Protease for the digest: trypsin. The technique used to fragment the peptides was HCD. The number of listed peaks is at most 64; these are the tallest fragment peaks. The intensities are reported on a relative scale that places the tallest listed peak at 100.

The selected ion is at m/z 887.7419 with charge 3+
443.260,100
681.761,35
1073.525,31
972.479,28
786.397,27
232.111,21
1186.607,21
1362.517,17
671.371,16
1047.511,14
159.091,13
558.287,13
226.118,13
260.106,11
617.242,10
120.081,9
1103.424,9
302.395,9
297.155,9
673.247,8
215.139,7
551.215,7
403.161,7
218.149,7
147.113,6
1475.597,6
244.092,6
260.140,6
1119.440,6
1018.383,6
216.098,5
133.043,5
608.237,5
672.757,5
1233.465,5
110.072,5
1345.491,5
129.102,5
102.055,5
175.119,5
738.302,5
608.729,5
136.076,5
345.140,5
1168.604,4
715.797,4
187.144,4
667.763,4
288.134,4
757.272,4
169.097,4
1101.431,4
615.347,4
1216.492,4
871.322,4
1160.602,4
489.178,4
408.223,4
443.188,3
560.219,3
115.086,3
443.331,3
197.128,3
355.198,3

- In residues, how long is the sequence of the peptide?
  Length: 22 residues.

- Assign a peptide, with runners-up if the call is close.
  C[+57.0215]VNDMHNFTNEILTWDLDPQAK, probability 99%

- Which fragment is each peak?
  147.113 y(1)+
218.149 y(2)+
443.260 y(4)+
558.287 y(5)+
671.371 y(6)+
786.397 y(7)+
972.479 y(8)+
1073.525 y(9)+
1186.607 y(10)+
260.106 b(2)+
489.178 b(4)+
757.272 b(6)+
871.322 b(7)+
1018.383 b(8)+
1119.440 b(9)+
560.219 b(9)++
1233.465 b(10)+
617.242 b(10)++
1362.517 b(11)+
681.761 b(11)++
1475.597 b(12)+
738.302 b(12)++
129.102 y(1)-H2O+
1168.604 y(10)-H2O+
1101.431 b(9)-H2O+
551.215 b(9)-H2O++
608.237 b(10)-H2O++
608.729 b(10)-NH3++
1345.491 b(11)-NH3+
672.757 b(11)-H2O++
673.247 b(11)-NH3++
133.043 a(1)+
232.111 a(2)+
187.144 int. LT-CO
197.128 int. LT-H2O
215.139 int. LT
216.098 int. TN
226.118 int. PQ
244.092 int. NE
260.140 int. TW-CO
288.134 int. TW
297.155 int. PQA
345.140 int. TNE
403.161 int. TWD
102.055 E immonium
110.072 H immonium
120.081 F immonium
159.091 W immonium

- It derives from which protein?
  Reticulon-3 (Rtn3, Q9ES97, Mus musculus), residues 315 to 336; the same sequence is also encoded elsewhere (other genes: 1).

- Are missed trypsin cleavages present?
  None.